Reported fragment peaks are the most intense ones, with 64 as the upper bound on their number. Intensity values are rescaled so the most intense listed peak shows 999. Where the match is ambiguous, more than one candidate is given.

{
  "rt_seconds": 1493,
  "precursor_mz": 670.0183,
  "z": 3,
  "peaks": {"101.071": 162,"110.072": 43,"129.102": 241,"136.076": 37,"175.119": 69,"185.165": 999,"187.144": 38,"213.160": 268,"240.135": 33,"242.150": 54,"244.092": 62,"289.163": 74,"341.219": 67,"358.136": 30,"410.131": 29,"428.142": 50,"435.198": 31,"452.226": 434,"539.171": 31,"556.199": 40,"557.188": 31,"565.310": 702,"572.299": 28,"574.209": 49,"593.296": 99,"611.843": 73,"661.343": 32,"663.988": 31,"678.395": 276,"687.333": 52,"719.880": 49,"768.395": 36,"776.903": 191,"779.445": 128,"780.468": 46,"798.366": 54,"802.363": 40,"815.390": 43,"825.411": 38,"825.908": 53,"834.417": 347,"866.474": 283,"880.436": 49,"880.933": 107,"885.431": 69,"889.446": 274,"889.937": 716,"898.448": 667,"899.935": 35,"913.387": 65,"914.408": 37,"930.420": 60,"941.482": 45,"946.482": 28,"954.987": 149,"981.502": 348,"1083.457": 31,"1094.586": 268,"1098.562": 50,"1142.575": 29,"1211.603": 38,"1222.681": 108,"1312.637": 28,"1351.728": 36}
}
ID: VIQDNSEKLDSTIIYNR, 99%
PTMs: none | Molecular formula: C86H142N24O31 | Calculated monoisotopic mass: 2007.0273 Da | Precursor mass error: +2.9 ppm | Explained intensity: 82% | Cleavages seen: 16 of 16 | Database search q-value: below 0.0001 | Source protein: Ribonucleoside-diphosphate reductase (Celly_1670, F0RAT8) | Order taken from the database: none
Labelled peaks: 175.119 -> y1; 289.163 -> y2; 452.226 -> y3; 565.310 -> y4; 678.395 -> y5; 779.445 -> y6; 866.474 -> y7; 981.502 -> y8; 1094.586 -> y9; 1222.681 -> y10; 611.843 -> y10^2; 1351.728 -> y11; 719.880 -> y12^2; 776.903 -> y13^2; 834.417 -> y14^2; 898.448 -> y15^2; 954.987 -> y16^2; 213.160 -> b2; 341.219 -> b3; 1142.575 -> b10; 435.198 -> y3-NH3; 768.395 -> y13-NH3^2; 825.411 -> y14-H2O^2; 825.908 -> y14-NH3^2; 889.446 -> y15-H2O^2; 889.937 -> y15-NH3^2; 946.482 -> y16-NH3^2; 1211.603 -> b11-H2O; 1312.637 -> b12-H2O; 185.165 -> a2; 242.150 -> int(IQ); 244.092 -> int(QD); 358.136 -> int(QDN); 101.071 -> immonium Q; 136.076 -> immonium Y

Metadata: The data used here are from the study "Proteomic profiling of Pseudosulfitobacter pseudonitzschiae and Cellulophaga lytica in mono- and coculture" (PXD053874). The study covers Cellulophaga lytica and Pseudosulfitobacter pseudonitzschiae. Sample conditions: material: cells from agar colonies; medium: RMAR agar (1.2% agar). The digestion used trypsin. For these measurements the instrument was Orbitrap Exploris 480 and fragmentation was done by HCD.